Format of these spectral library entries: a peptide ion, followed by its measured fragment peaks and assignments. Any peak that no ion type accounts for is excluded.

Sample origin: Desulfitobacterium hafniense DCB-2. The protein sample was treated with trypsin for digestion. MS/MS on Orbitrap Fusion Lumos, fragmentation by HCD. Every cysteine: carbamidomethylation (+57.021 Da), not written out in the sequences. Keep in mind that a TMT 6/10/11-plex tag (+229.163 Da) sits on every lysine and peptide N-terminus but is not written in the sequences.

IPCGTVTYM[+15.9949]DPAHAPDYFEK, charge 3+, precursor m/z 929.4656
(110.072 0.51) <immonium H>
(136.077 0.10) <immonium Y>
(181.110 0.13) <internal-AH-28>
(209.105 0.14) <internal-AH>
(213.089 0.07) <internal-DP>
(230.098 0.05) <internal-PC-28>
(230.172 1.00) <intact tag>
(258.093 0.05) <internal-PC>
(306.158 0.09) <internal-PAH>
(315.115 0.06) <internal-PCG>
(315.262 0.29) <a(1)>
(343.257 0.35) <b(1)>
(376.279 0.23) <y(1)>
(377.196 0.06) <internal-PAHA>
(416.163 0.06) <internal-PCGT>
(505.323 0.14) <y(2)>
(652.391 0.12) <y(3)>
(657.365 0.04) <b(4)>
(758.413 0.14) <b(5)>
(815.457 0.25) <y(4)>
(829.487 0.04) <a(6)>
(857.482 0.10) <b(6)>
(940.521 0.06) <b(7)-18>
(958.529 0.12) <b(7)>
(1027.537 0.75) <y(6)>
(1093.599 0.05) <a(8)>
(1098.574 0.22) <y(7)>
(1121.593 0.06) <b(8)>
(1235.632 0.06) <y(8)>
(1319.657 0.14) <b(10)-64>
(1383.653 0.06) <b(10)>
(1403.724 0.05) <y(10)>
(1487.748 0.06) <b(12)-64>
Reliability: 99%

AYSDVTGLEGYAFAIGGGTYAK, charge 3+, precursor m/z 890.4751
(120.082 0.11) <immonium F>
(136.077 0.48) <immonium Y>
(171.114 0.09) <internal-GL>
(219.115 0.11) <internal-AF>
(230.172 0.54) <intact tag>
(243.135 0.09) <internal-LE>
(300.157 0.14) <internal-GLE>
(376.279 0.31) <y(1)>
(447.317 0.41) <y(2)>
(464.274 0.08) <b(2)>
(610.382 0.17) <y(3)>
(666.335 0.46) <b(4)>
(765.402 0.35) <b(5)>
(768.454 0.16) <y(5)>
(825.473 0.26) <y(6)>
(866.453 0.31) <b(6)>
(882.496 0.66) <y(7)>
(923.475 1.00) <b(7)>
(995.579 0.11) <y(8)>
(1008.562 0.14) <a(8)>
(1036.558 0.37) <b(8)>
(1066.614 0.12) <y(9)>
(1165.600 0.29) <b(9)>
(1222.624 0.50) <b(10)>
(1385.688 0.10) <b(11)>
Reliability: 99%

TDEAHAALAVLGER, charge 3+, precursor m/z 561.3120
(110.072 0.68) <immonium H>
(158.094 0.04) <y(1)-17>
(171.115 0.03) <internal-AV>
(175.121 0.16) <y(1)>
(181.110 0.04) <internal-AH-28>
(185.130 0.04) <internal-AL>
(209.105 0.07) <internal-AH>
(230.173 0.08) <intact tag>
(256.168 0.08) <internal-AAL>
(280.143 0.03) <internal-AHA>
(284.200 0.04) <internal-LAV>
(327.206 0.04) <internal-AALA>
(344.160 0.07) <y(3)-17>
(355.238 0.04) <internal-ALAV>
(361.187 0.06) <y(3)>
(392.200 0.61) <b(5)^2>
(427.719 0.31) <b(6)^2>
(446.250 0.21) <b(2)>
(457.246 0.08) <y(4)-17>
(463.238 0.23) <b(7)^2>
(474.272 0.10) <y(4)>
(519.781 0.05) <b(8)^2>
(547.299 0.10) <a(3)>
(555.300 0.03) <b(9)^2>
(573.342 0.13) <y(5)>
(575.294 0.50) <b(3)>
(618.337 0.18) <a(4)>
(644.380 0.29) <y(6)>
(646.332 1.00) <b(4)>
(757.465 0.23) <y(7)>
(783.393 0.03) <b(5)>
(828.503 0.32) <y(8)>
(899.540 0.29) <y(9)>
Reliability: 99%

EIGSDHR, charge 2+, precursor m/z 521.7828
(110.072 0.20) <immonium H>
(157.110 0.03) <y(1)-18>
(158.094 0.05) <y(1)-17>
(175.120 0.38) <y(1)>
(230.172 0.17) <intact tag>
(294.170 0.08) <y(2)-18>
(295.154 0.07) <y(2)-17>
(312.181 1.00) <y(2)>
(331.221 0.10) <a(1)>
(359.216 0.24) <b(1)>
(434.727 0.02) <b(6)^2>
(444.307 0.03) <a(2)>
(472.301 0.07) <b(2)>
(512.776 0.05) <precursor-18^2>
(529.323 0.04) <b(3)>
(588.360 0.03) <a(4)>
(616.355 0.04) <b(4)>
(684.348 0.04) <y(6)>
(713.373 0.06) <b(5)-18>
(731.383 0.62) <b(5)>
Reliability: 99%

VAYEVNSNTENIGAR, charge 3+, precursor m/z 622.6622
(102.056 0.07) <immonium E>
(136.077 0.11) <immonium Y>
(158.094 0.05) <y(1)-17>
(175.121 0.15) <y(1)>
(202.084 0.06) <internal-NS>
(214.121 0.04) <internal-VN>
(230.173 0.13) <intact tag>
(246.159 0.04) <y(2)>
(286.154 0.06) <y(3)-17>
(301.247 0.08) <a(1)>
(303.181 0.22) <y(3)>
(329.242 0.19) <b(1)>
(345.144 0.03) <internal-NTE>
(372.285 0.03) <a(2)>
(400.280 0.43) <b(2)>
(416.266 0.11) <y(4)>
(513.283 0.05) <y(5)-17>
(530.310 0.24) <y(5)>
(535.350 0.10) <a(3)>
(563.345 0.50) <b(3)>
(641.343 0.04) <y(6)-18>
(659.354 0.18) <y(6)>
(664.394 0.19) <a(4)>
(692.389 1.00) <b(4)>
(760.402 0.19) <y(7)>
(763.463 0.05) <a(5)>
(791.458 0.20) <b(5)>
(857.423 0.05) <y(8)-17>
(874.446 0.11) <y(8)>
(905.502 0.07) <b(6)>
(944.457 0.05) <y(9)-17>
(961.478 0.11) <y(9)>
(1058.500 0.06) <y(10)-17>
(1075.522 0.07) <y(10)>
Reliability: 99%